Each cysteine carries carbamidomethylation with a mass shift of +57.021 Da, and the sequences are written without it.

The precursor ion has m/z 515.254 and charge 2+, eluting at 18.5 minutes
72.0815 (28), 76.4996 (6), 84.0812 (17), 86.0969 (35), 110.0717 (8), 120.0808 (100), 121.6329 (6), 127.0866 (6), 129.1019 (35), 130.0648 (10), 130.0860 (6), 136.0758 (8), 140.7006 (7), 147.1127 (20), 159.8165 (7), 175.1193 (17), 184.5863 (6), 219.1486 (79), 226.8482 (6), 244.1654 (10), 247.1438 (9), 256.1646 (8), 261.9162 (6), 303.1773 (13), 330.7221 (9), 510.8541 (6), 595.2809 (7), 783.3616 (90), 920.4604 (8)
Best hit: FVSTYEQR (prob. 0.95)
Modified residues: none
Calculated mass: 1028.4927 Da
From protein: RuvB-like helicase (ASPBRDRAFT_193598, A0A1L9UTQ0)
Fragment matches: y1 175.1193, y2 303.1773, y4 595.2809, y6 783.3616, b2 247.1438, a2 219.1486, imm. V 72.0815, imm. F 120.0808, imm. Y 136.0758

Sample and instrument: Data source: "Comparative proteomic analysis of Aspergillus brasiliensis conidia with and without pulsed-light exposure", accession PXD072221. The sample derives from Aspergillus brasiliensis CBS 101740. Peptides were generated by digestion with trypsin. For these measurements the instrument was Q Exactive HF.